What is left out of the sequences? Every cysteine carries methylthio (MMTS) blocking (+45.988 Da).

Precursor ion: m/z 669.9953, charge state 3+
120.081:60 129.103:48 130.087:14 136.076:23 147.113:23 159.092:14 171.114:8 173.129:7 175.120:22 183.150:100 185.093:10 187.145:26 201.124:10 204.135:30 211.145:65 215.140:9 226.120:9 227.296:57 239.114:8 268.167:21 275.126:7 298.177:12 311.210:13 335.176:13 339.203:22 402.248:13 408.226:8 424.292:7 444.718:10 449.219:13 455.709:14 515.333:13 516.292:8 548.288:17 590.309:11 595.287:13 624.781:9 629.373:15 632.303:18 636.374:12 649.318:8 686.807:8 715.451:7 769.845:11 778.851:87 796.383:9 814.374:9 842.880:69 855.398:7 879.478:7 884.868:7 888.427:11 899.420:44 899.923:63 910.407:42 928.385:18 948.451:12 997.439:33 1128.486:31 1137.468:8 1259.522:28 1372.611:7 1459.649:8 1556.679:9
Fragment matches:
* 129.103 = y1-H2O
* 130.087 = y1-NH3
* 147.113 = y1
* 171.114 = int LG
* 173.129 = int SL-CO
* 183.150 = a2
* 185.093 = int PS
* 201.124 = int SL
* 204.135 = y2
* 211.145 = b2
* 226.120 = int PQ
* 268.167 = int PLG
* 298.177 = int PSL
* 335.176 = y3
* 339.203 = int PLGA
* 449.219 = y4
* 455.709 = y8 2+
* 548.288 = y5
* 632.303 = y18 3+
* 636.374 = b7
* 686.807 = y12 2+
* 769.845 = y14-H2O 2+
* 778.851 = y14 2+
* 814.374 = y15 2+
* 842.880 = y16 2+
* 899.420 = y17 2+
* 899.923 = y17 2+ isotope
* 910.407 = y8
* 997.439 = y9
* 1128.486 = y10
* 1259.522 = y11
* 1372.611 = y12
* 1459.649 = y13
Best candidate: LPLGAPSLMMSPQDVNMGK with a sodium ion in place of a proton (+21.982 Da) (unlocalised) (prob. 0.90)

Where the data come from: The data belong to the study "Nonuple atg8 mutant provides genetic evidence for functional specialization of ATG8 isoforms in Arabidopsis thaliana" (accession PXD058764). The origin of the sample is Arabidopsis thaliana. enzyme=trypsin. The measurements used Orbitrap Exploris 480 as the mass spectrometer and HCD for fragmentation.